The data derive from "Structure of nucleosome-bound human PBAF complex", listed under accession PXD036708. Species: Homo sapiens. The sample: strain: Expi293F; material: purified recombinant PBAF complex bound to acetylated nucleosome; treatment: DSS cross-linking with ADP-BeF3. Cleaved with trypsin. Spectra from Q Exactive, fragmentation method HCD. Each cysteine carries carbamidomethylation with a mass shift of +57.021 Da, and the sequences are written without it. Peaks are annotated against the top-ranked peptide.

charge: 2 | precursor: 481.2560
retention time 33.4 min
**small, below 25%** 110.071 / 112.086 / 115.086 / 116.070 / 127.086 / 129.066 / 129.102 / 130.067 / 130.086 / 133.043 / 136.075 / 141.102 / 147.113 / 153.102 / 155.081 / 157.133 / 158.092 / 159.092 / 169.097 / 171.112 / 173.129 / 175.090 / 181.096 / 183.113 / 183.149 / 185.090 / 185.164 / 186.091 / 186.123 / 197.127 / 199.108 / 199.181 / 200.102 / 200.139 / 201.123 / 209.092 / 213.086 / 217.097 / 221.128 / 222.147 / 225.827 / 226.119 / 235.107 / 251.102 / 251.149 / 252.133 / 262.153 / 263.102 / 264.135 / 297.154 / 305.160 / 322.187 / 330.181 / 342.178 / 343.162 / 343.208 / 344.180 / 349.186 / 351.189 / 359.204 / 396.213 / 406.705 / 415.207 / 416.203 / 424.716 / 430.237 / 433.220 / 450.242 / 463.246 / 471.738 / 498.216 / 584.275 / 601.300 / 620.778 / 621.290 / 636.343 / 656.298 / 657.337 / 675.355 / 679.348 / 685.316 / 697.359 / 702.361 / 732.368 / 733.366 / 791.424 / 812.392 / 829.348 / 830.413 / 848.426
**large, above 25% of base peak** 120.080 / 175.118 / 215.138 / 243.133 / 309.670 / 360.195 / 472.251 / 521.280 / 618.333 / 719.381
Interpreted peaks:
112.086  Imm-R-NH3
120.080  Imm-F
141.102  internal PA-CO
158.092  y1-NH3
169.097  internal PA
171.112  internal TP-CO
175.118  y1
181.096  internal TP-H2O
199.108  internal TP
200.102  internal AQ
215.138  a2
243.133  b2
297.154  internal PAQ
305.160  y2-NH3
309.670  y5²⁺
322.187  y2
344.180  b3
351.189  y6-H2O²⁺
360.195  y6²⁺
416.203  y7-NH3²⁺
424.716  y7²⁺
433.220  y3-NH3
450.242  y3
472.251  precursor-H2O²⁺
521.280  y4
618.333  y5
702.361  y6-NH3
719.381  y6
830.413  y7-H2O
848.426  y7
Peptide candidates:
- LETPAQFR (prob. 99%)
Mass error: -5.6 ppm | Bond coverage: 7 of 7 | Protein: Histone acetyltransferase KAT2A (KAT2A, Q92830) | Residues: 270-277 | Measured neutral mass: 960.497 Da